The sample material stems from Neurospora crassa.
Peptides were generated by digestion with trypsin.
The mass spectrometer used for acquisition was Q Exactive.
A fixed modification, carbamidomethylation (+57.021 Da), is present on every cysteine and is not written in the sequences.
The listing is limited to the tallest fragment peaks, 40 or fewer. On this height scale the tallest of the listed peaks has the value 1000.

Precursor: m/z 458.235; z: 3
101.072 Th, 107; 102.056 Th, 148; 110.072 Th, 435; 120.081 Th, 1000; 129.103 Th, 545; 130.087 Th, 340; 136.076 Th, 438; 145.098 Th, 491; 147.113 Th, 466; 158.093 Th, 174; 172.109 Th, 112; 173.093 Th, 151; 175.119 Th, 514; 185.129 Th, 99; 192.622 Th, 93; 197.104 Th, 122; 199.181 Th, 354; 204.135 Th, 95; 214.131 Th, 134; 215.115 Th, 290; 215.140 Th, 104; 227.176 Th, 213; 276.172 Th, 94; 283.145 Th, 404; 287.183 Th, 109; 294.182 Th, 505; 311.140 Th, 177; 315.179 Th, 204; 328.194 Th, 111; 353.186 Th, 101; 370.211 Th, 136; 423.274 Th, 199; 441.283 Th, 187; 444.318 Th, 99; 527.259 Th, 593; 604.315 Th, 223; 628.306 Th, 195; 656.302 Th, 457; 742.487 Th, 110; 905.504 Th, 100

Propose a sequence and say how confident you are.
1. GRTPDELFYFK (0.99)

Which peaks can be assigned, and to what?
F immonium 120.081, b5 527.259, y1-H2O 129.103, y2 294.182, y1 147.113, b6 656.302, Y immonium 136.076, FY-CO internal 283.145, y1-NH3 130.087, y4 604.315, b3 315.179, a6 628.306, FY internal 311.140, b3²⁺ 158.093, E immonium 102.056, b2 214.131, b2-NH3 197.104, a3 287.183, y2-H2O 276.172

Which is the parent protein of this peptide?
Pyruvate dehydrogenase E1 component subunit alpha (ace-2, Q7RYJ2), residues 406 to 416.

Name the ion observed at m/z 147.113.
Peak m/z 147.113 -> y1: the last residue (K), charge 1+.

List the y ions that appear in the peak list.
y1, y2 and y4.